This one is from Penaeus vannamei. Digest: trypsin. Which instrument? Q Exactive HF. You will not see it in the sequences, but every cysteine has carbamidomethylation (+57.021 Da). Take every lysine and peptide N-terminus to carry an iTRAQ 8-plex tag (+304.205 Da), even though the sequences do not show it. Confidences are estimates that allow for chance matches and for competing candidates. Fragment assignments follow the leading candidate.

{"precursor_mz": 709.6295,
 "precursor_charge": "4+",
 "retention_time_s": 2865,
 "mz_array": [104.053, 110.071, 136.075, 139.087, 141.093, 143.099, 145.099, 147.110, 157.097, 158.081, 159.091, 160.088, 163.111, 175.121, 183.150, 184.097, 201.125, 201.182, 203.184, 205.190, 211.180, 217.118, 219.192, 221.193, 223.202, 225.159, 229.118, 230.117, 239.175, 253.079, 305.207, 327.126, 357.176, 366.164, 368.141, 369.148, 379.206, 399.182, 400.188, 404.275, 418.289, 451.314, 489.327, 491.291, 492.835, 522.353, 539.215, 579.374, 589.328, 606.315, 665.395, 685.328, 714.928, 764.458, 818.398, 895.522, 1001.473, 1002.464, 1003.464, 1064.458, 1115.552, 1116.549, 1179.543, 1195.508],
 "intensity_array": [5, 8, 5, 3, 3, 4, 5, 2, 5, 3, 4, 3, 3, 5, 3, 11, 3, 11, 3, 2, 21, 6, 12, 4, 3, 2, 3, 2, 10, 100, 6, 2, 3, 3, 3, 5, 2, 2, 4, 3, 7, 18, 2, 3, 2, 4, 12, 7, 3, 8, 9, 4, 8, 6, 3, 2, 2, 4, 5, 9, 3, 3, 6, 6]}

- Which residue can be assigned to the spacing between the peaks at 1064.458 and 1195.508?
  Gap: 131.050 | Match: methionine (M) | Residue mass: 131.040

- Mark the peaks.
  451.314 [y1], 492.835 [y3++], 665.395 [y6++], 714.928 [y7++], 764.458 [y8++], 491.291 [b1], 606.315 [b2], 818.398 [b4], 1064.458 [b6], 1195.508 [b7], 104.053 [immonium M], 159.091 [immonium W]

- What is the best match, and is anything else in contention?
  WDPDMDMIVVSEETKK
Estimated probability: 99%

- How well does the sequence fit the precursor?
  Theoretical m/z = 709.6313, thus error = -2.6 ppm.

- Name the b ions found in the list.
  b1, b2, b4, b6 and b7.